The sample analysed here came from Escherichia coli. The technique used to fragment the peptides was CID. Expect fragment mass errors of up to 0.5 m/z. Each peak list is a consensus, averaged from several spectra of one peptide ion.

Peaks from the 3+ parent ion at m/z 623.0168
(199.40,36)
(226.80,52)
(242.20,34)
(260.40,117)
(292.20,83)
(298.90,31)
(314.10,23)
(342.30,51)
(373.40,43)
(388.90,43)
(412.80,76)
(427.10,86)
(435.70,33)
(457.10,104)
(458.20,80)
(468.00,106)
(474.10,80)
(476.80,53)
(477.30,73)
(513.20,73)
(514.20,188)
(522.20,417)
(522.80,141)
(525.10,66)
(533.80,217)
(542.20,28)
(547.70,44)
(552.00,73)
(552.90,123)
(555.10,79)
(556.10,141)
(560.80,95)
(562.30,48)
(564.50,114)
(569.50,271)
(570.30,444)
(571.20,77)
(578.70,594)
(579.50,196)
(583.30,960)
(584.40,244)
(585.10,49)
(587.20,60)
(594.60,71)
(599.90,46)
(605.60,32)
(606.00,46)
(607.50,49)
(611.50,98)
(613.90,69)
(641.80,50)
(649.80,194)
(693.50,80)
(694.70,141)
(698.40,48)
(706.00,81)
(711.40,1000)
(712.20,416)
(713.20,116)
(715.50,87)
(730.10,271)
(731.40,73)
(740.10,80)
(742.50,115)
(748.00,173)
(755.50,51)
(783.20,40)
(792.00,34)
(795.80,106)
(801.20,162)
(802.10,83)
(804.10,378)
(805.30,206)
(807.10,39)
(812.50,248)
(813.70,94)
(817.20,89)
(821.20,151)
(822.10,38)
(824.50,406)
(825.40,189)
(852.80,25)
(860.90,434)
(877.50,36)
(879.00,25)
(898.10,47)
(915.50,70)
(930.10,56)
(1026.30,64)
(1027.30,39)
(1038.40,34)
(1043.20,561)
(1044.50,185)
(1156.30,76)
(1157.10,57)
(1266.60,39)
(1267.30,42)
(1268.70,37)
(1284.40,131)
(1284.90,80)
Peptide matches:
1. ILDDLC[+57.0215]ANQLQPLLLK: 0.99
Modifications: carbamidomethylation on C6; Molecular formula: C83H143N21O25S; Matched intensity: 57%; Cleavages seen: 13 of 15; Organism: Escherichia coli
Fragment ions:
- 583.30: y5+
- 292.20: y5++
- 711.40: y6+ +Q
- 824.50: y7+ +L
- 476.80: y8++ +Q
- 533.80: y9++ +N
- 569.50: y10++ +A
- 649.80: y11++ +C[+57.0215]
- 706.00: y12++ +L
- 821.20: y14++ +DD
- 877.50: y15++ +L
- 457.10: b4+
- 570.30: b5+ +L
- 730.10: b6+ +C[+57.0215]
- 801.20: b7+ +A
- 915.50: b8+ +N
- 1043.20: b9+ +Q
- 522.20: b9++
- 578.70: b10++ +L
- 1284.40: b11+ +Q
- 748.00: b13++ +PL
- 804.10: b14++ +L
- 860.90: b15++ +L
- 314.10: a3+
- 571.20: b5+ isotope
- 584.40: y5+ isotope
- 802.10: b7+ isotope
- 825.40: y7+ isotope